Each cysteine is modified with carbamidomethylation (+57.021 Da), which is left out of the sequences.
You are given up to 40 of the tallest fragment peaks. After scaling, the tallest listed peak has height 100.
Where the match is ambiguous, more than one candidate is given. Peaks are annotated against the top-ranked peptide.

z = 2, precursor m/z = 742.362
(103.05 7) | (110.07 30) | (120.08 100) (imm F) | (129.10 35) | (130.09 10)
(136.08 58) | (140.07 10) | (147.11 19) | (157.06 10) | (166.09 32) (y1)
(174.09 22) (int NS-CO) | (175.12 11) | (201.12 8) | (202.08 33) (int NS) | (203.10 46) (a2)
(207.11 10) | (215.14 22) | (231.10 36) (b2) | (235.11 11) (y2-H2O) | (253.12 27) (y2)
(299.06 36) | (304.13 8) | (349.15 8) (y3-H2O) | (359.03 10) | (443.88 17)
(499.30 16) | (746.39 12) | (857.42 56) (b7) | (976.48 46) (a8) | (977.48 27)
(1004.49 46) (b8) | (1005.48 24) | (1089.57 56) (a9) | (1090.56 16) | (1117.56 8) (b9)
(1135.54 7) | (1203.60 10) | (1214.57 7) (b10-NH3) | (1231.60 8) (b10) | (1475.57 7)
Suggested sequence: TEINRENFINSF (99%)
Mods: none; Elemental formula: C65H98N18O22; Bonds covered: 6 of 11; Source protein: Uncharacterized protein (FUT82_03980, A0A0B7GXF1); Position in protein: 186-197; Residues the ladder does not order: T1-E2, I3-N7

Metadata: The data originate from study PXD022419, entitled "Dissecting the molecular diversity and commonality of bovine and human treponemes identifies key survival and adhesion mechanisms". Proteins were digested with trypsin. Recorded on Q Exactive.